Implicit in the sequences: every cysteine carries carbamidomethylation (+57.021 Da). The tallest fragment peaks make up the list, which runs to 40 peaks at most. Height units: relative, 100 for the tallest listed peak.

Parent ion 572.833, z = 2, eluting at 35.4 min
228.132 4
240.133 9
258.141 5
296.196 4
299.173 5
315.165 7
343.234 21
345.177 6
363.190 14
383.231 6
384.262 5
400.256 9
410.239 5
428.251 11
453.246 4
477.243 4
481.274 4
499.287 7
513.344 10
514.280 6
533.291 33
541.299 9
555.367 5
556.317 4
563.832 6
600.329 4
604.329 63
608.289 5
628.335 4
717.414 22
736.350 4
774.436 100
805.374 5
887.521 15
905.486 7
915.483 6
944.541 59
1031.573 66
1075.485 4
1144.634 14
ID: ISGIGLAGIESK (confidence 0.99)
Modified residues: none; Intensity explained: 76%; Bonds covered: 8 of 11; Protein: Glutamate synthase [NADPH] large chain (gltB, A0A0H3CDU5); Residues: 775-786; Taxon: Caulobacter vibrioides
Peaks accounted for:
m/z 774.436: y8
m/z 1031.573: y11
m/z 604.329: y6
m/z 944.541: y10
m/z 533.291: y5
m/z 717.414: y7
m/z 887.521: y9
m/z 363.190: y3
m/z 428.251: b5
m/z 240.133: b3-H2O
m/z 400.256: a5
m/z 315.165: SGIG internal
m/z 345.177: y3-H2O
m/z 563.832: p-H2O^2
m/z 410.239: b5-H2O
m/z 258.141: b3
m/z 299.173: GLAG internal
m/z 228.132: GIG internal

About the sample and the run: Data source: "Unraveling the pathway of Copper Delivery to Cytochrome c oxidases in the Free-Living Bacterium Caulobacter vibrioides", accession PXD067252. Sample source (organism): Caulobacter vibrioides NA1000. Sample conditions: strain: NA1000; material: whole cells. The peptides result from digestion with trypsin. The experiment used timsTOF Pro as its mass spectrometer.